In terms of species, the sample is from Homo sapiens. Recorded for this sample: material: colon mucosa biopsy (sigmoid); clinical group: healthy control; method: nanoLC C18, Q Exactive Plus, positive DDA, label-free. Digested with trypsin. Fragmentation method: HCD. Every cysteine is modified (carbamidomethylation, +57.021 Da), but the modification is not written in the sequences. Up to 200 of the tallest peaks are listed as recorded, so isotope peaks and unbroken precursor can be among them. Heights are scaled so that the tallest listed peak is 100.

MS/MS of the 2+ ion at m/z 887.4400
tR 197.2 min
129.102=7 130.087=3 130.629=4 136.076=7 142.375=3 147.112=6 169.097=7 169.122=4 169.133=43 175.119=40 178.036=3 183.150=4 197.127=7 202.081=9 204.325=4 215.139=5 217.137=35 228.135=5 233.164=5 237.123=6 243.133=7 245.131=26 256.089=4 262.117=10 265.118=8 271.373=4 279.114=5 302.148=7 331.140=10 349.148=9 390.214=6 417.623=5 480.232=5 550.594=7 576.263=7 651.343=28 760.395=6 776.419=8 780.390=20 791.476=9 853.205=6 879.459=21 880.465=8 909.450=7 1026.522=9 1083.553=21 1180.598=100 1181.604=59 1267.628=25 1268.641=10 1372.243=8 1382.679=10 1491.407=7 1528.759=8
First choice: LMFNSPGFVEYVVDR at M+1
Probability correct: 90%
Competing matches: none close
Molecular formula: C82H121N19O23S
Calculated mass: 1771.8603 Da
Intensity explained: 67%
Cleavages seen: 9 of 14
Organism: Homo sapiens
Neutral mass: 1772.865 Da (M+1 peak)
Peaks accounted for: 136.076 (immonium Y), 175.119 (y1), 202.081 (int(NS)), 217.137 (a2), 245.131 (b2), 262.117 (int(FN)), 279.114 (int(MF)), 302.148 (int(PGF)), 331.140 (int(FNS-H2O)), 349.148 (int(FNS)), 651.343 (y5), 780.390 (y6), 879.459 (y7), 880.465 (y7 iso1), 1026.522 (y8), 1083.553 (y9), 1180.598 (y10), 1181.604 (y10 iso1), 1267.628 (y11), 1268.641 (y11 iso1), 1528.759 (y13)